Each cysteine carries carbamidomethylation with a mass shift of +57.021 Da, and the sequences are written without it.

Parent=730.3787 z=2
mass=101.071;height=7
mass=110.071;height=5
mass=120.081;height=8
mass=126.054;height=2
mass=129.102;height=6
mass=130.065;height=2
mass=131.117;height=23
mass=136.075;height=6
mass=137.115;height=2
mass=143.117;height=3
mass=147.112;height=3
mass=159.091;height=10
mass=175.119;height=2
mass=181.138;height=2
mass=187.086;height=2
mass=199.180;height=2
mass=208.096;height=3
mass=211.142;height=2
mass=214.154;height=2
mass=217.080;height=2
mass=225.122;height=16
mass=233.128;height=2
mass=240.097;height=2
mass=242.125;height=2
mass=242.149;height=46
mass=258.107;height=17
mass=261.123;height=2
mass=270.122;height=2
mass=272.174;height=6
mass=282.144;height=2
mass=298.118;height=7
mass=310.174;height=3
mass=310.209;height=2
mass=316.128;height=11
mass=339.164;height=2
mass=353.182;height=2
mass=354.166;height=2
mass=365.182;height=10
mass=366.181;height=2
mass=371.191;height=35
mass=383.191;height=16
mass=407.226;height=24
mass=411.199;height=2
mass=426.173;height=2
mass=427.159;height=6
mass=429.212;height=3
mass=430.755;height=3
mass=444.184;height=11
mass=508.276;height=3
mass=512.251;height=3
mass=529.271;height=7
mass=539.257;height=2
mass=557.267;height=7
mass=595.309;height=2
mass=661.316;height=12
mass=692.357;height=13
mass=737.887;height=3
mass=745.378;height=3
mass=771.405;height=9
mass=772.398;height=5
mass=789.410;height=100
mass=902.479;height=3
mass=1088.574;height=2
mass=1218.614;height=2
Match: IQEWIPPSTPYK as its M+1 isotope (90%)
Mods: none | Theoretical neutral mass: 1457.7555 Da | Explained intensity: 74% | Backbone bonds with an ion: 10 of 11 | From protein: NADH dehydrogenase [ubiquinone] 1 alpha subcomplex subunit 12 (NDUFA12, Q9UI09) | Position in protein: 134-145 | Organism: Homo sapiens | Order taken from the database: I1-Q2
Explained peaks:
y7	789.410
b2	242.149
b3	371.191
y3	407.226
int QE	258.107
b2-NH3	225.122
int PPST	383.191
y6	692.357
int EW	316.128
int QEW	444.184
imm. W	159.091
y7-H2O	771.405
b4	557.267
imm. Q	101.071
int EW-H2O	298.118
y1-H2O	129.102
imm. Y	136.075
int EWI	429.212
y1	147.112
y4	508.276
y2	310.174
int PY-CO	233.128
int QEW-H2O	426.173
b3-NH3	354.166
b4-H2O	539.257
int PY	261.123
int EWI-H2O	411.199
int QE-H2O	240.097
a2	214.154
y9	1088.574
y5	595.309
int IP	211.142
int PPS	282.144
b3-H2O	353.182

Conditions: The sample was taken from Homo sapiens. Recorded for this sample: strain: HEK293; material: NOX4 co-immunoprecipitate from cell lysate; treatment: bait: anti-NOX4 antibody; mixed: NOX4 overexpressing versus control HEK293 cells; fraction: gel slice 02. The peptides come from proteins digested with trypsin. The method of fragmentation was HCD.